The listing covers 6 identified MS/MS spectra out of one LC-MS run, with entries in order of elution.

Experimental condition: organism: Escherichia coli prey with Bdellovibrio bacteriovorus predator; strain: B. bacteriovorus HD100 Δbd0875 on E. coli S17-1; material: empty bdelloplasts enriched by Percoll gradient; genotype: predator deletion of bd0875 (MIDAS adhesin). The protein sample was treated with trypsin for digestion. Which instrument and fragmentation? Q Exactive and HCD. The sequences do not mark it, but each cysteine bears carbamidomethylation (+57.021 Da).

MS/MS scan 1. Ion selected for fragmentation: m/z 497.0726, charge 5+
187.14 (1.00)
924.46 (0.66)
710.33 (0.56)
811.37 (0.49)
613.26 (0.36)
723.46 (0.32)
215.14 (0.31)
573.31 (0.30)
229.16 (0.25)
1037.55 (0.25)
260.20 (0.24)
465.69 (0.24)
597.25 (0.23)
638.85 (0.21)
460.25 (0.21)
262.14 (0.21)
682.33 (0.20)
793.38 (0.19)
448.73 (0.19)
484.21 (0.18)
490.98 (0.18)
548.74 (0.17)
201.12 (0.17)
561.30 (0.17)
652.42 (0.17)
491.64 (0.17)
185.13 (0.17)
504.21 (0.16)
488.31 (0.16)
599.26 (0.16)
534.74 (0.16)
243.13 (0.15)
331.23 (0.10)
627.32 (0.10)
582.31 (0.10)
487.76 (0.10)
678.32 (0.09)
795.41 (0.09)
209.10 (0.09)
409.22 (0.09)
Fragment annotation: 185.13 -> int AL | 187.14 -> a2 | 209.10 -> int HA | 215.14 -> b2 | 243.13 -> int LE | 260.20 -> y2 | 331.23 -> y3 | 409.22 -> int SHAL | 573.31 -> y11-H2O^2 | 582.31 -> y11^2 | 638.85 -> y12^2 | 652.42 -> y6 | 723.46 -> y7 | 811.37 -> b7 | 924.46 -> b8 | 1037.55 -> b9
Match: TLCLHEGIIPALESSHALAHALK (90%)

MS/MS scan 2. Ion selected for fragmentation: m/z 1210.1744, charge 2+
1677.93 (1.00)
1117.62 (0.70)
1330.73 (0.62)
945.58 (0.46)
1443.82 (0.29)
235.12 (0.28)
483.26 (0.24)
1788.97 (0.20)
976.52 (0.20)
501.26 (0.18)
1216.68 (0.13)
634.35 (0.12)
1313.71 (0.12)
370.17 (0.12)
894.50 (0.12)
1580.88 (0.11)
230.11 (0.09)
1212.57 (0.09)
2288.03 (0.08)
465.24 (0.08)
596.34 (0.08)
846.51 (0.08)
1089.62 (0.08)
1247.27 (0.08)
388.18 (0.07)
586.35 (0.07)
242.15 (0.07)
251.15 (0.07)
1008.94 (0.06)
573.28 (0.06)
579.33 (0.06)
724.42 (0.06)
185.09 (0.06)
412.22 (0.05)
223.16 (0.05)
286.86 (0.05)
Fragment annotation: 223.16 -> int HI-CO | 230.11 -> int TGA | 235.12 -> int PH | 242.15 -> int IQ | 251.15 -> int HI | 412.22 -> b5-H2O | 483.26 -> b6-H2O | 501.26 -> b6 | 596.34 -> b7-H2O | 634.35 -> y6 | 846.51 -> y8 | 894.50 -> y17-H2O^2 | 945.58 -> y9 | 976.52 -> b10 | 1089.62 -> b11 | 1117.62 -> y11 | 1216.68 -> y12 | 1313.71 -> y13-NH3 | 1330.73 -> y13 | 1443.82 -> y14 | 1580.88 -> y15 | 1677.93 -> y16 | 1788.97 -> y17-NH3
Match: IGTTGAIQPHINVGDVLVTTASVR (90%)

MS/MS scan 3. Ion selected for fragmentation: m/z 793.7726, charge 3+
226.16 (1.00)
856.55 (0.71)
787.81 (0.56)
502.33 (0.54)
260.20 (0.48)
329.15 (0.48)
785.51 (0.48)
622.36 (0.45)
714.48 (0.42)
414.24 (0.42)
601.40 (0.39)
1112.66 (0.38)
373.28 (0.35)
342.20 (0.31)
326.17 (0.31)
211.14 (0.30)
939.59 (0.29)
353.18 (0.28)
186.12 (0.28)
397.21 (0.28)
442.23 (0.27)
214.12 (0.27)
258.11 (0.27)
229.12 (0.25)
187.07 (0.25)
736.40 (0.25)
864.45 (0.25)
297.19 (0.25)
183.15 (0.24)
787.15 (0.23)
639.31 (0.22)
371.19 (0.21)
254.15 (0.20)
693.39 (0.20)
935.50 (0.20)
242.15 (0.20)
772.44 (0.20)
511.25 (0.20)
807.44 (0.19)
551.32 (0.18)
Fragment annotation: 242.15 -> int GIA | 258.11 -> int AEG | 260.20 -> y2 | 297.19 -> int APK | 326.17 -> int PLD | 329.15 -> b4 | 342.20 -> int LVE | 371.19 -> int AEGI | 373.28 -> y3 | 397.21 -> int PLDA | 414.24 -> a5 | 442.23 -> b5 | 502.33 -> y4 | 511.25 -> int PLDAN | 551.32 -> int PKPLD | 601.40 -> y5 | 622.36 -> int PKPLDA | 639.31 -> int PLDANQ | 714.48 -> y6 | 772.44 -> parent-CH4SO^3 | 785.51 -> y7 | 856.55 -> y8 | 939.59 -> y9-CH4SO
Match: AAEGIAPKPLDANQM[Oxidation]AALVELLK (90%)

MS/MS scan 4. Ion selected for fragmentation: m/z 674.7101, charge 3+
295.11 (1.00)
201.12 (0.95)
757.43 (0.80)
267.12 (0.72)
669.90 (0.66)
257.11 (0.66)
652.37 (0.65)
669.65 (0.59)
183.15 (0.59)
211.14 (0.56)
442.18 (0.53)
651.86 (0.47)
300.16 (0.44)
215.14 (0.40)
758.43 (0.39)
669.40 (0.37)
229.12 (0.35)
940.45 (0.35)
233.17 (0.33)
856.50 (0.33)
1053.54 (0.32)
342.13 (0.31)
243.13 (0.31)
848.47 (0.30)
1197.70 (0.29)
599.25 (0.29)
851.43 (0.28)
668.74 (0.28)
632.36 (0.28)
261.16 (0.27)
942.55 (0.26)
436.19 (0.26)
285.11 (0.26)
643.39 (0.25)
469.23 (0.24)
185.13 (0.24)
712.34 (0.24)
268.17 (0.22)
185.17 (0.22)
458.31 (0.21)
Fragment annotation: 458.31 -> y4 | 643.39 -> y6 | 712.34 -> b7 | 757.43 -> y7 | 856.50 -> y8 | 940.45 -> b9 | 1053.54 -> b10 | 1197.70 -> y11
Match: AVAEFGHIDILVNNAGLIR (90%)

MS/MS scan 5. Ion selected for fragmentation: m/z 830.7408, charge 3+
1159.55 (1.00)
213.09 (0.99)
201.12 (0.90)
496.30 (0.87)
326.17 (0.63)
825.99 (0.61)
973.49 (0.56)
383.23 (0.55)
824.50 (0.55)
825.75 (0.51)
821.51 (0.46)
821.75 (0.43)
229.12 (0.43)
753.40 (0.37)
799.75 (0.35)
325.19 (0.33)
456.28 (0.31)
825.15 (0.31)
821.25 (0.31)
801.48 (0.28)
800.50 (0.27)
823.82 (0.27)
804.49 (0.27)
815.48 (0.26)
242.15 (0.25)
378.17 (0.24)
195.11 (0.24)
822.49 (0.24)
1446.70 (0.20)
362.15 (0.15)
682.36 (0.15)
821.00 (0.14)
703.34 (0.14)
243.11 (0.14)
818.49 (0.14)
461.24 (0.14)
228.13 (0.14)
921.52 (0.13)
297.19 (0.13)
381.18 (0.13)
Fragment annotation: 201.12 -> a2 | 229.12 -> b2 | 326.17 -> b3 | 378.17 -> int YVD | 496.30 -> y4 | 682.36 -> y6 | 753.40 -> y7 | 973.49 -> y9 | 1159.55 -> y11 | 1446.70 -> y14
Match: DLPDLYVDLSTVGEGYAADHLAR (90%)

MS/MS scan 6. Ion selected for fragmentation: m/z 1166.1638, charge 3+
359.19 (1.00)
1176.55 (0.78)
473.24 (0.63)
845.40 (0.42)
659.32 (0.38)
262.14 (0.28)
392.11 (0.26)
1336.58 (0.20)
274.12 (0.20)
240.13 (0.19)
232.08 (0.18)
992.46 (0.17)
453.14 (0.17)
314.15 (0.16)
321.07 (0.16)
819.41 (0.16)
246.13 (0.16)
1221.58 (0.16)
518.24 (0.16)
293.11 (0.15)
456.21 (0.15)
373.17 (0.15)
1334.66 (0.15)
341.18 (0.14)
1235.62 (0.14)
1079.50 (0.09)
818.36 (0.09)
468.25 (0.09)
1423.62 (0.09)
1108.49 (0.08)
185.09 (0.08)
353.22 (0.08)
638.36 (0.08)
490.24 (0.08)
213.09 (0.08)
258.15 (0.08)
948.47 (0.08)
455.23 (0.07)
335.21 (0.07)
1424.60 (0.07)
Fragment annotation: 185.09 -> int PS | 213.09 -> int PD | 232.08 -> int CA | 240.13 -> b2-H2O | 246.13 -> int CI-CO | 258.15 -> b2 | 262.14 -> y2 | 274.12 -> int CI | 293.11 -> int YE | 321.07 -> int CC | 341.18 -> y3-H2O | 353.22 -> b3-H2O | 359.19 -> y3 | 373.17 -> int WW | 392.11 -> int CAC | 453.14 -> int YEC | 455.23 -> y4-H2O | 456.21 -> y4-NH3 | 468.25 -> b4-H2O | 473.24 -> y4 | 518.24 -> int PSFW | 638.36 -> b6-H2O | 659.32 -> y5 | 818.36 -> int PSFWWN | 845.40 -> y6 | 948.47 -> b8 | 992.46 -> y7 | 1079.50 -> y8 | 1108.49 -> b9 | 1176.55 -> y9 | 1221.58 -> b10 | 1334.66 -> b11 | 1336.58 -> y10 | 1423.62 -> y11
Match: EKLDGLYECILCACCSTSCPSFWWNPDK (99%)